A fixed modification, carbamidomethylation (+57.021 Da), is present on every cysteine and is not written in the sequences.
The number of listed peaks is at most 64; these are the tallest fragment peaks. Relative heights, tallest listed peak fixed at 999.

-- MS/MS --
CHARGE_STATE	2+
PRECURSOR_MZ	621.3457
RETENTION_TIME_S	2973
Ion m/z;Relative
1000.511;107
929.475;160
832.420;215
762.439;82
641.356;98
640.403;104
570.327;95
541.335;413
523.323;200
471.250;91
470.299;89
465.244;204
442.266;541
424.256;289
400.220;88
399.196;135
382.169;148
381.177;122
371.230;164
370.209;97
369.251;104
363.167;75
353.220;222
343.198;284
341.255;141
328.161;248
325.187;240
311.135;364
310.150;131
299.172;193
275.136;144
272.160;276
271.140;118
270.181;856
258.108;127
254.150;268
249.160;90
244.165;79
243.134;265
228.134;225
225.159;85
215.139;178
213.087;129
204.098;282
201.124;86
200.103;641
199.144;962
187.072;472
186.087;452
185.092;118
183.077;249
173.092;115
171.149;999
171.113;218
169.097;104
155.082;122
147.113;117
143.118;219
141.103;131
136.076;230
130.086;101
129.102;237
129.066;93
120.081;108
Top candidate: VVAVTAVQAQAQG (very strong, 99%)
Monoisotopic mass: 1240.6776 Da
Intensity explained: 50%
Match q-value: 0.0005
Residues whose order the peaks leave open: Q8-Q10, Q12-G13
Explained peaks: a2 171.149; y2-18 186.087; y2-17 187.072; b2 199.144; y2 204.098; int. AVT-18 254.150; y3-17 258.108; b3 270.181; int. AQA 271.140; int. AVT 272.160; y3 275.136; int. AVQ 299.172; int. QAQ 328.161; a4 341.255; int. AVTA 343.198; b4 369.251; int. AVQA 370.209; int. VAVT 371.230; int. QAQA 399.196; int. TAVQ 400.220; b5 470.299; b6-18 523.323; b6 541.335; b7 640.403

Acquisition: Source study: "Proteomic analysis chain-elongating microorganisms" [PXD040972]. The sample: organism: Clostridium kluyveri-dominated enrichment culture; material: cell pellet; medium: mineral medium. Proteolytic enzyme: trypsin. MS instrument: Q Exactive | fragmentation: HCD.